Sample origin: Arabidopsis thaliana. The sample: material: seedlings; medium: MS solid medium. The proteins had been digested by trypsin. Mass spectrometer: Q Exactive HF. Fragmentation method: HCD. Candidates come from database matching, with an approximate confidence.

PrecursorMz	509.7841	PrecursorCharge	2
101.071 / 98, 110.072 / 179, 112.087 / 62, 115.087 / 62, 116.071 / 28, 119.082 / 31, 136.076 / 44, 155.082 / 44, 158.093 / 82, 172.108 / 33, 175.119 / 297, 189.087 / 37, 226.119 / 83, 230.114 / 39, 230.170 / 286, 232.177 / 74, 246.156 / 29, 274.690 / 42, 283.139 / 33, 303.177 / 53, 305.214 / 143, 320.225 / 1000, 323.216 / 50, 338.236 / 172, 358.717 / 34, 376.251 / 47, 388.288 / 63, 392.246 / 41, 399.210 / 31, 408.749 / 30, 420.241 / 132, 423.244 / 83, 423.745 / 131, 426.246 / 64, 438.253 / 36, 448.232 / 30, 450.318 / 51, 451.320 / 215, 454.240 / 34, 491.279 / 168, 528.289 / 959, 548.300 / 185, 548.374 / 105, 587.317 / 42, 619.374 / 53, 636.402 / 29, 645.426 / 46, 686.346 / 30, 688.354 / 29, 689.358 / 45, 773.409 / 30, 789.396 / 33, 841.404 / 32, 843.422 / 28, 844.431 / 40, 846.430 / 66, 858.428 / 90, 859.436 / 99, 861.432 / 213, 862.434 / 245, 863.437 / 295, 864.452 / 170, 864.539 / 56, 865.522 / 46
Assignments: imm(Q) at 101.071, imm(R-NH3) at 112.087, y1-NH3 at 158.093, y1 at 175.119, y2 at 246.156, int GPQ at 283.139, intact tag at 305.214, b1 at 376.251, y4-NH3 at 454.240, b2 at 491.279, y5 at 528.289, b3 at 548.300, b5 at 773.409
Best candidate: [TMTpro]-ADGPQAR, strong
Formula: C36[13C]7H72N12[15N]2O14
Calculated mass: 1017.5528 Da
Mass error: +0.8 ppm
Matched intensity: 30%
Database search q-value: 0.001
Protein match: (thale cress) hypothetical protein (At1g23750, A0A178WE05)
Protein positions: 45-51
Species: Arabidopsis thaliana
Observed mass: 1017.554 Da
Stretches of unproven order: P4-Q5